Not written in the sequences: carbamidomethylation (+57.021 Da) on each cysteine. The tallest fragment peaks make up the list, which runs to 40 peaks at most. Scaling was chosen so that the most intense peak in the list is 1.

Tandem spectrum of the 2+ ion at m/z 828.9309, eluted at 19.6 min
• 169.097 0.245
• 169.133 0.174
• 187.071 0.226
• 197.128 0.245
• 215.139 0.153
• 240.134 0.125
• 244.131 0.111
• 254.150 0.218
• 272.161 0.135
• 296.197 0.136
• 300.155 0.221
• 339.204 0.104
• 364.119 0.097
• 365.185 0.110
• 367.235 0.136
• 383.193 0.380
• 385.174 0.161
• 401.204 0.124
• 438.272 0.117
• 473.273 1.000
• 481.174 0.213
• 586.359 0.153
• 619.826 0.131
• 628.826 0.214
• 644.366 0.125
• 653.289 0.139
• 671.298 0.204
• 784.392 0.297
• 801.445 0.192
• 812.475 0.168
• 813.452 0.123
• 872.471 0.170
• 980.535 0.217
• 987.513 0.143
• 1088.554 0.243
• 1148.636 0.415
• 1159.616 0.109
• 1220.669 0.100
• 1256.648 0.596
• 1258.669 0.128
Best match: EGITPATDASQIPASAK
ID confidence: 99%
Could also be: none found
Mods: none | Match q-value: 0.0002 | Residues the ladder does not order: E1-G2, P5-A6, S10-Q11, P13-K17
Labelled peaks: 169.097 is int. PA, 187.071 is b2, 197.128 is int. IT-18, 215.139 is int. IT, 272.161 is a3, 300.155 is b3, 339.204 is int. QIP, 383.193 is b4-18, 385.174 is int. PATD, 401.204 is b4, 473.273 is y5, 586.359 is y6, 619.826 is y13-18^2, 628.826 is y13^2, 801.445 is y8, 872.471 is y9, 987.513 is y10, 1088.554 is y11, 1256.648 is y13

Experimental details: Peptides were produced with trypsin as the protease. Measured on Orbitrap Exploris 240 (HCD).